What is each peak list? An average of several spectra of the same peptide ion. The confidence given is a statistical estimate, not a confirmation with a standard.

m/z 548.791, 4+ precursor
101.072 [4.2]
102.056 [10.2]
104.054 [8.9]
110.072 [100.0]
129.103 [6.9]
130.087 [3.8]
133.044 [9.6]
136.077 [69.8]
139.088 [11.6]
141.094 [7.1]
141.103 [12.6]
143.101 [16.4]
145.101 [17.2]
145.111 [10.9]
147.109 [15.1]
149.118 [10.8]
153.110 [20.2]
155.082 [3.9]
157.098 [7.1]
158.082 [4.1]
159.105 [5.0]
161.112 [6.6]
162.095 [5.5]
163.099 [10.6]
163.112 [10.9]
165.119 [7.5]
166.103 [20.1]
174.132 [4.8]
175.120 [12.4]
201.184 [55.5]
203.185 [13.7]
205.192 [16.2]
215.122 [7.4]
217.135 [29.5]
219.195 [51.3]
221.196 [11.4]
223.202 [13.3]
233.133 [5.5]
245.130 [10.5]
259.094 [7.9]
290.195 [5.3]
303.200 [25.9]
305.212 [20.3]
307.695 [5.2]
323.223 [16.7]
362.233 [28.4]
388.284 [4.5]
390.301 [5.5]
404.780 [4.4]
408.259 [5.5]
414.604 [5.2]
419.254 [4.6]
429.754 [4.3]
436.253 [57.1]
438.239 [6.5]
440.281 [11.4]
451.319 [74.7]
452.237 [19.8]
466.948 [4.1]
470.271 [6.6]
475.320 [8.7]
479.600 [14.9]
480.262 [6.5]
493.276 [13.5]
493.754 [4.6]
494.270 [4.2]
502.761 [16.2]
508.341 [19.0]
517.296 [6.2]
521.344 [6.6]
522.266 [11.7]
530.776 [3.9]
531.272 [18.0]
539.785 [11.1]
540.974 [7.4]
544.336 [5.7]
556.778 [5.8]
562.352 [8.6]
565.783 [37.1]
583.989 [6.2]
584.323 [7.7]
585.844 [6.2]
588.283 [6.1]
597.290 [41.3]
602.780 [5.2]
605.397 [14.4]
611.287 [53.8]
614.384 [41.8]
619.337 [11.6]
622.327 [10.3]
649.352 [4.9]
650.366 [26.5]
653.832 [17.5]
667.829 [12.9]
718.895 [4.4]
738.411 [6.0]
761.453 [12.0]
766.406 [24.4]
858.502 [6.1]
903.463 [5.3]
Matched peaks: y1 (451.319) | y2 (614.384) | y2++ (307.695) | y3 (761.453) | y4 (858.502) | y4++ (429.754) | b1 (362.233) | b2 (419.254) | b4 (619.337) | b5 (766.406) | b6 (903.463) | b6++ (452.237) | b7++ (502.761) | b8++ (531.272) | b9++ (611.287) | b10++ (667.829) | b7-H2O++ (493.754) | b8-H2O++ (522.266) | a5 (738.411) | Imm-E (102.056) | Imm-H (110.072) | Imm-C(cam) (133.044) | Imm-Y (136.077) | intact tag (305.212)
Likeliest peptide: [iTRAQ8plex]-GGEAFHTGC[Carbamidomethyl]IPFYK[iTRAQ8plex] (confidence 0.99)
Share of listed intensity explained: 38%
Backbone bonds with an ion: 12 of 13
Protein match: Ribonucleoside-diphosphate reductase 1 subunit alpha (nrdA, P00452)
Species: Escherichia coli
Residues whose order the peaks leave open: E3-A4

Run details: The sample was obtained from Escherichia coli. Frag. method: HCD.